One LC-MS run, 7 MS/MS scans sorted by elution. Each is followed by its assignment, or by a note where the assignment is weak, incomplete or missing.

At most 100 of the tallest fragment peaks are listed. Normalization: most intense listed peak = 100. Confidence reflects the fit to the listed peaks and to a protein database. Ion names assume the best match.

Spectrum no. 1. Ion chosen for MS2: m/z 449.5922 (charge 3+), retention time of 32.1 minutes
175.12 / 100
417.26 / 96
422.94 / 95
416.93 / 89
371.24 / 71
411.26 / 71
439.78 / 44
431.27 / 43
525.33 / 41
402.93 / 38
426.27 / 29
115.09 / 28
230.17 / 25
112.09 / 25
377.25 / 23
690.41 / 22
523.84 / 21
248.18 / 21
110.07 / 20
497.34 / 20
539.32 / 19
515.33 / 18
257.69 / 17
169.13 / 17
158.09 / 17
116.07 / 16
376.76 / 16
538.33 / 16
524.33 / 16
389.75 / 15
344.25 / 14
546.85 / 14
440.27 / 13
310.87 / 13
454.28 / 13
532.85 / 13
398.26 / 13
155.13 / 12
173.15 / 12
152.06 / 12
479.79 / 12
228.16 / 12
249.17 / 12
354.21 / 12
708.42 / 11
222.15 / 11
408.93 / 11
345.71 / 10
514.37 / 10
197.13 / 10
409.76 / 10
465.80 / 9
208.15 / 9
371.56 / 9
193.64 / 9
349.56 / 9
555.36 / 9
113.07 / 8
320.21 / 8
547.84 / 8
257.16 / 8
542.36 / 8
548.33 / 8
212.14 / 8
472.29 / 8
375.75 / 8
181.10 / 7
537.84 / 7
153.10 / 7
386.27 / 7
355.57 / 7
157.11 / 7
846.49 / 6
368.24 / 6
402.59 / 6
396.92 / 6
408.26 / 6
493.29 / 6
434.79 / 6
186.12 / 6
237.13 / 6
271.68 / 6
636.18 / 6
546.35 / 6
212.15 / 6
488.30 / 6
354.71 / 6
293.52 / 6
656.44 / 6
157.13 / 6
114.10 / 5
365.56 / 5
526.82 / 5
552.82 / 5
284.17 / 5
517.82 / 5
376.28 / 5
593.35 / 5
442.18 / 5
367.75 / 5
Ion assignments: imm(R-17) 112.09, y1-18 157.11, y1-17 158.09, y1 175.12, y3(2+) 186.12, b1(2+) 193.64, b2(2+) 222.15, whole tag 230.17, y2-17 257.16, b3(2+) 271.68, b4(2+) 320.21, y3-17 354.21, y3 371.24, b1 386.27, b5-17(2+) 389.75, b5(2+) 398.26, prec-98(3+) 416.93, b2-17 426.27, b6-98(2+) 439.78, y4-98 454.28, b7-98(2+) 488.30, a3 514.37, b3-17 525.33, b8-98(2+) 537.84, b3 542.36
Top candidate: (+229.16)-RGVPRT(+79.97)PVR
Est. probability: 99%
Formula: C52[13C]4H101N19[15N]O16P | Explained intensity: 35% | Source protein: Treslin (TICRR, Q7Z2Z1)

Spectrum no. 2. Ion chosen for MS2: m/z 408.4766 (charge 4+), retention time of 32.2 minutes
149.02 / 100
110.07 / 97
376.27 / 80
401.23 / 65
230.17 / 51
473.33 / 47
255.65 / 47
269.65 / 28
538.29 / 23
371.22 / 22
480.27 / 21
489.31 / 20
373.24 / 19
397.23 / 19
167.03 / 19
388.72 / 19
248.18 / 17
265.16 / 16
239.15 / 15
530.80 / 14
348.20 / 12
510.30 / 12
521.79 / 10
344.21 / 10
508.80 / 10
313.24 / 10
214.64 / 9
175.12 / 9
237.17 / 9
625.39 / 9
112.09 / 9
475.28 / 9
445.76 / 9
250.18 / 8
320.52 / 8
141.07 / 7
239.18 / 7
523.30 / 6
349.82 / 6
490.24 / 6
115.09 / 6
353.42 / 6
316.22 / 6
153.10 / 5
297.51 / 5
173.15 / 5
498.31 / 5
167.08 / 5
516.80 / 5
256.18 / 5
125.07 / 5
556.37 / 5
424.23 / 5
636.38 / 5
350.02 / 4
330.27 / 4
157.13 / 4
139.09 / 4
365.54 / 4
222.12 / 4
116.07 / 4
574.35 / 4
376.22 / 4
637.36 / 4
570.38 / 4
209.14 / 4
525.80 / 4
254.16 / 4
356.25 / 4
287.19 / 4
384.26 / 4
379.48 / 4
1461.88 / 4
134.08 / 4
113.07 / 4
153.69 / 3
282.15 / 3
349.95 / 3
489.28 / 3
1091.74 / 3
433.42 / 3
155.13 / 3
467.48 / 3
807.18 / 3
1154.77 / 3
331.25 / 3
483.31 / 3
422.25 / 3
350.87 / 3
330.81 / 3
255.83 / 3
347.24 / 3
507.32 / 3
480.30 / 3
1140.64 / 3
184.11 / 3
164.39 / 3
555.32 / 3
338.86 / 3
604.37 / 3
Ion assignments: imm(H) 110.07, imm(R-17) 112.09, whole tag 230.17, y2(2+) 237.17, internal-RP 254.16, internal-VR 256.18, b6(3+) 265.16, b4(2+) 269.65, b1 287.19, b7(3+) 297.51, a2 316.22, b2 344.21, a3 373.24, y1 376.27, b6-17(2+) 388.72, b6(2+) 397.23, b3 401.23, b7(2+) 445.76, y2 473.33, b8-18(2+) 480.27, b8(2+) 489.28, y7-98(2+) 498.31, a4 510.30, b9-98(2+) 530.80, b4 538.29, y3-98 556.37, b5 637.36
Top candidate: (+229.16)-GGGHVRPST(+79.97)PK(+229.16)
Est. probability: 75%
Next best: (+229.16)-GGGHVRPS(+79.97)TPK(+229.16) (20%)
These differ only in where the modification sits.
Source protein: Protein phosphatase 1 regulatory subunit 26 (PPP1R26, Q5T8A7)

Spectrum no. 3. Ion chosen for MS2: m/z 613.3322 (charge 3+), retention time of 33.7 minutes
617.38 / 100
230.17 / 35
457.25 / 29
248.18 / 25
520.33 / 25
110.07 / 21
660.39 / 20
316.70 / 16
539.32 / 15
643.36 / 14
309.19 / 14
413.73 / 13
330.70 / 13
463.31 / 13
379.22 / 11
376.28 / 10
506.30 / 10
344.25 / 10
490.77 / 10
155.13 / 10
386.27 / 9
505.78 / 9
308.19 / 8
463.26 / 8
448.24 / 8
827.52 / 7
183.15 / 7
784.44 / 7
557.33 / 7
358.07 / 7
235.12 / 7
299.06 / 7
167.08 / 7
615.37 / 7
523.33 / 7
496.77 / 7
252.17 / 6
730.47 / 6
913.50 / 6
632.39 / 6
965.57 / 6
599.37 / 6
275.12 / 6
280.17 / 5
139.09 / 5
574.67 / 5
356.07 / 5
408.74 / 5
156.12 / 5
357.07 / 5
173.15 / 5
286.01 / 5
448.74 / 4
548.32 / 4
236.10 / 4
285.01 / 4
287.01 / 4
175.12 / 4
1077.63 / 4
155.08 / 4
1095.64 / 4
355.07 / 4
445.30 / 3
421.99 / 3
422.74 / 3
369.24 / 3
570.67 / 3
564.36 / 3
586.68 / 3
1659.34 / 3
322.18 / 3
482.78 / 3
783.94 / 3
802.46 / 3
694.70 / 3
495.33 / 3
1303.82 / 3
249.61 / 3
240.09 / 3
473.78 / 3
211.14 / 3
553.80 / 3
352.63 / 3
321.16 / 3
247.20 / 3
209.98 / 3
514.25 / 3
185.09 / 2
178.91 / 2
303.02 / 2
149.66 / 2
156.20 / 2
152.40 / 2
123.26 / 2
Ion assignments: imm(H) 110.07, internal-PG 155.08, internal-PS-18 167.08, internal-PL-28 183.15, internal-PS 185.09, internal-PL 211.14, whole tag 230.17, internal-HP 235.12, internal-HH 275.12, y4(2+) 309.19, b3-17(2+) 322.18, b3(2+) 330.70, y1 376.28, b4(2+) 379.22, b1 386.27, b5-18(2+) 413.73, b5(2+) 422.74, y2-18 445.30, b6-98(2+) 457.25, y2 463.31, a2 495.33, b7-98(2+) 505.78, b2-17 506.30, y3 520.33, b2 523.33, y4-18 599.37, y4 617.38, a3 632.39, b3-17 643.36, b3 660.39, y5 730.47, y6 827.52, b6-98 913.50
Top candidate: (+229.16)-RHHPSS(+79.97)PLPGSK(+229.16)
Est. probability: 75%
Next best: (+229.16)-RHHPS(+79.97)SPLPGSK(+229.16) (25%)
These differ only in where the modification sits.
Source protein: KAT8 regulatory NSL complex subunit 3 (KANSL3, Q9P2N6)

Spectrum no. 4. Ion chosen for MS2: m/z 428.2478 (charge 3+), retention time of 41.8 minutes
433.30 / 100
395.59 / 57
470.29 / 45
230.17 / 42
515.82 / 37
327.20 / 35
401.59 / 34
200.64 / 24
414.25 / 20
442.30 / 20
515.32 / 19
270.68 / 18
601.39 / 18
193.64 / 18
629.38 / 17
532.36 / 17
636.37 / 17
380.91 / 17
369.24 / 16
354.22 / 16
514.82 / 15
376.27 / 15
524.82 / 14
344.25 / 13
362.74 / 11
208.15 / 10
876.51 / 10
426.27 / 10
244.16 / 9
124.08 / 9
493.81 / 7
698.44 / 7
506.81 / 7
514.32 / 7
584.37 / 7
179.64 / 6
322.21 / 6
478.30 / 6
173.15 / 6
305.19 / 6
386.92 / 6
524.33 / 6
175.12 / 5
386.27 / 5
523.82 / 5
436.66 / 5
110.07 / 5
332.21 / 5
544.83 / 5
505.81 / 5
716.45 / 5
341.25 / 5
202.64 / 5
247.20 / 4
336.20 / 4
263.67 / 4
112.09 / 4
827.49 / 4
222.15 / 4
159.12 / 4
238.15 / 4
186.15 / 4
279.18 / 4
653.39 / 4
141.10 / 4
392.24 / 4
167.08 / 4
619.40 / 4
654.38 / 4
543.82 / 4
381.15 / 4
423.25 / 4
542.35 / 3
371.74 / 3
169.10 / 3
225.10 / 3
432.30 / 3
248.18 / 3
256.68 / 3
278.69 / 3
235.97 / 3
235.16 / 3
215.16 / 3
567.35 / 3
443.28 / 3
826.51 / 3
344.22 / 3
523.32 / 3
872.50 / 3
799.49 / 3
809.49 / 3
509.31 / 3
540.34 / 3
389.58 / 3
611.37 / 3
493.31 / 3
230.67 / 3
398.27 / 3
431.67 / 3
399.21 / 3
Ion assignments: imm(R-17) 112.09, b1(2+) 193.64, whole tag 230.17, b2-18(2+) 235.16, b2(2+) 244.16, b4-98(2+) 327.20, y1 376.27, b1 386.27, prec-98(3+) 395.59, y2 433.30, b2-17 470.29, y3 532.36, b3-17 567.35, b3 584.37, y4-98 601.39, b4-98 653.39, y5-98 698.44, y6-98 799.49, b6-98 809.49
Top candidate: (+229.16)-RTPS(+79.97)VGK(+229.16)
Est. probability: 80%
Next best: (+229.16)-RT(+79.97)PSVGK(+229.16) (15%)
These differ only in where the modification sits.
Source protein: Proliferation marker protein Ki-67 (MKI67, P46013)

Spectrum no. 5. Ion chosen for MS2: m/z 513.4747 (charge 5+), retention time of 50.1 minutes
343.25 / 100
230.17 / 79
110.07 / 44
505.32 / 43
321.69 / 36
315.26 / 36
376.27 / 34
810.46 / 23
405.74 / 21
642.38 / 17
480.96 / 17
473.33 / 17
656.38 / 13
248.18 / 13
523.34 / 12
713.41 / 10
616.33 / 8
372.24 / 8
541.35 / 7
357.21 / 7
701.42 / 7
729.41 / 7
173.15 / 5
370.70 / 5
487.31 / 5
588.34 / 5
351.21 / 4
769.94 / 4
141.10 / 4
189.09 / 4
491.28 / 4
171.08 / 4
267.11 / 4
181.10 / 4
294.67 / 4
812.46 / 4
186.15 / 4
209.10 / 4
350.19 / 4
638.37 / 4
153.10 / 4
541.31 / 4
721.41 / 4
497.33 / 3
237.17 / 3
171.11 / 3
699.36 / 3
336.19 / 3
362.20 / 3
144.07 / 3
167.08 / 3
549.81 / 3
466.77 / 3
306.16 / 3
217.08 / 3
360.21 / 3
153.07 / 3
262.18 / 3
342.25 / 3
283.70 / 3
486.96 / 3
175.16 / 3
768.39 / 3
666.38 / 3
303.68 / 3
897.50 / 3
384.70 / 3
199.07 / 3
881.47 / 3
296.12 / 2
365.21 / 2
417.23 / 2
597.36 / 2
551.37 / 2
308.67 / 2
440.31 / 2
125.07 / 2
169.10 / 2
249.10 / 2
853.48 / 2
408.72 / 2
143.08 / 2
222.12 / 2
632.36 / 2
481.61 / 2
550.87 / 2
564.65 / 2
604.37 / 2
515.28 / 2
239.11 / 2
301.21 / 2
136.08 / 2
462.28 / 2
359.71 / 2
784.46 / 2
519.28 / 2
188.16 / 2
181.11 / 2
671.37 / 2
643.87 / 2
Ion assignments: imm(H) 110.07, internal-PA-28 141.10, internal-PA 169.10, internal-TS-18 171.08, internal-AH-28 181.11, internal-TS 189.09, internal-TD-18 199.07, internal-AH 209.10, internal-TD 217.08, whole tag 230.17, internal-HE-28 239.11, internal-HE-18 249.10, internal-HE 267.11, internal-PAH 306.16, a1 315.26, y3(2+) 321.69, b1 343.25, internal-PPR 351.21, y4(2+) 357.21, y1 376.27, y5(2+) 405.74, b2 440.31, y6(2+) 462.28, y2-18 487.31, y2 505.32, internal-PRQH 519.28, b3-18 523.34, b3 541.35, internal-PPRQH 616.33, internal-PRQHL 632.36, b4-18 638.37, y3 642.38, b4 656.38, y4 713.41, y10(2+) 721.41, internal-PPRQHL 729.41, y11(2+) 769.94, y5 810.46
Top candidate: (+229.16)-IPTDTST(+79.97)PPRQHLPAHEK(+229.16)
Est. probability: 55%
Next best: (+229.16)-IPTDTS(+79.97)TPPRQHLPAHEK(+229.16) (25%); (+229.16)-IPTDT(+79.97)STPPRQHLPAHEK(+229.16) (20%)
These differ only in where the modification sits.
Source protein: Circadian locomoter output cycles protein kaput (CLOCK, O15516)

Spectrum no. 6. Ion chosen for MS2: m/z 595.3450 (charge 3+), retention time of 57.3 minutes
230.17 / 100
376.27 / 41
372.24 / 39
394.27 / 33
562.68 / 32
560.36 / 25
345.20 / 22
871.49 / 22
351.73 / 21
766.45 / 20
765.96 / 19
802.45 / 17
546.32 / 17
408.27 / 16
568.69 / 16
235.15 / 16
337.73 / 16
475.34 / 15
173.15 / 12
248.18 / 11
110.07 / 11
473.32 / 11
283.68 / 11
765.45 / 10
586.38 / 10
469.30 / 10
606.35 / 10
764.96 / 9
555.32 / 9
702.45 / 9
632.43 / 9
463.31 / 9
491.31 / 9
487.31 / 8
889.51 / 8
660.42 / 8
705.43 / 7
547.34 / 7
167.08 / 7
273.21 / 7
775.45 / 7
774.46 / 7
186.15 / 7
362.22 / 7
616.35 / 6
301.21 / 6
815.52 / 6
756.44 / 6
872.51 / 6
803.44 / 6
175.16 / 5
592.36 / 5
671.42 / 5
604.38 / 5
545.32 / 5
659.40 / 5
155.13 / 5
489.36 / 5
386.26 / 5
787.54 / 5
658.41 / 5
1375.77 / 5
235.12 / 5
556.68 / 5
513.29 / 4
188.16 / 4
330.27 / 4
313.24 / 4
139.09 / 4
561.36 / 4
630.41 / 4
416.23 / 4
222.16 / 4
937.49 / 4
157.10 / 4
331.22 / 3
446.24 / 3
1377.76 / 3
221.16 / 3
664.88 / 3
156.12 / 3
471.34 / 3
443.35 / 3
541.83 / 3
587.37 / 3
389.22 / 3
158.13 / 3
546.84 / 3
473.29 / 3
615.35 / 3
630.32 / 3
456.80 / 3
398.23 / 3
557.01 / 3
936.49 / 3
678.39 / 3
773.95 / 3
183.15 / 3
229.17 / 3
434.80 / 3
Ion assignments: whole tag 230.17, b1 345.20, b2(2+) 351.73, y1 376.27, b3(2+) 408.27, b4(2+) 456.80, y2 475.34, b5-98(2+) 491.31, prec-98(3+) 562.68, y3-18 586.38, y3 604.38, b7-98(2+) 606.35, b2 702.45, y4 705.43, y5-98 774.46, y5-98 M+1 775.45, a3 787.54
Top candidate: (+229.16)-DK(+229.16)LPS(+79.97)TEVK(+229.16)
Est. probability: 99%
Formula: C68[13C]12H138N14[15N]3O25P | Explained intensity: 34% | Source protein: Isoform 4 of Nuclear factor NF-kappa-B p100 subunit (NFKB2, Q00653-4)

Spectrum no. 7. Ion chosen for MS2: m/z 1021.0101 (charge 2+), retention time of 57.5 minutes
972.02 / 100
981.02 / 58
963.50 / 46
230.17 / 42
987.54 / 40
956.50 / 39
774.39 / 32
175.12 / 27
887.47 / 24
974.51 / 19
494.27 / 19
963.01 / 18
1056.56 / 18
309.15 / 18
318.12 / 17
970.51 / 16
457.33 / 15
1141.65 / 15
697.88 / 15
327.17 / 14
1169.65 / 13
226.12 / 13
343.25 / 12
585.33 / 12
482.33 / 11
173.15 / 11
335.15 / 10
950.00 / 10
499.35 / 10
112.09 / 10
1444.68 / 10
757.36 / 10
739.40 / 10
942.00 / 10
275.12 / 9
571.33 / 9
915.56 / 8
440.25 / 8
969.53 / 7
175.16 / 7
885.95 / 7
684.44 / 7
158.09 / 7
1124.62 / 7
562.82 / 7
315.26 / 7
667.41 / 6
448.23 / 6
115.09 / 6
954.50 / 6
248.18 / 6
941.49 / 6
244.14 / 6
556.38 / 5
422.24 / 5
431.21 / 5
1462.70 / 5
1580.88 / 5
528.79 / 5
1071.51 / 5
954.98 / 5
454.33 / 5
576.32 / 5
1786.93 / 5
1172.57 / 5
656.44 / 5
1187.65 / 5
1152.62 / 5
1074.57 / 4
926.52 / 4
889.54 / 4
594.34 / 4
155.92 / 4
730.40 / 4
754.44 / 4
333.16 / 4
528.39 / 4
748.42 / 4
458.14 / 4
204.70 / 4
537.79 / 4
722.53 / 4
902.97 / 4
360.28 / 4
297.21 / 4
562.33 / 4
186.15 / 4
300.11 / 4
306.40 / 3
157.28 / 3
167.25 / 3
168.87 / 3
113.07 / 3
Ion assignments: imm(R-17) 112.09, y1-17 158.09, y1 175.12, internal-PQ 226.12, whole tag 230.17, internal-PQT-18 309.15, a1 315.26, y2-17 318.12, internal-PQT 327.17, y2 335.15, b1 343.25, y3-17 431.21, internal-LPQT 440.25, y3 448.23, b2-17 482.33, b7(2+) 494.27, b2 499.35, a3 528.39, b8-98(2+) 528.79, b3 556.38, b9-98(2+) 585.33, a4 656.44, b4-17 667.41, b4 684.44, b11-98(2+) 697.88, b5-17 754.44, y6-17 757.36, y6 774.39, y7 887.47, y8-98 956.50, b7-18 969.53, b7-17 970.51, prec-98(2+) 972.02, b7 987.54, b8-98 1056.56, b9-98 1169.65, y10-98 1172.57, y13-98 1444.68
Top candidate: (+229.16)-LRGQSTDS(+79.97)LPQTIC(+57.02)R
Est. probability: 99%
Formula: C78[13C]4H143N25[15N]O30PS | Explained intensity: 59% | Source protein: FERM domain-containing protein 6 (FRMD6, Q96NE9)

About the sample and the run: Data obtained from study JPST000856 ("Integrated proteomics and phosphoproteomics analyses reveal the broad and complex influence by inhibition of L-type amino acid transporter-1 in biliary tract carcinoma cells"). The biological material was derived from Homo sapiens. Four biliary tract cancer cell lines were treated with the LAT1-specific inhibitor JPH203 to examine changes in protein expression and phosphorylation signalling. Treated and control samples of each cell line were labelled with tandem mass tags and analysed as whole proteome and as IMAC-enriched phosphoproteome, each labelled set split into several fractions. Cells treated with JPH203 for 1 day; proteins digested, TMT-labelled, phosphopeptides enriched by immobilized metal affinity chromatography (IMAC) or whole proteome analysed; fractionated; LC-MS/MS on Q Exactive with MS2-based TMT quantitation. Peptides were produced with trypsin as the protease. MS instrument: Q Exactive.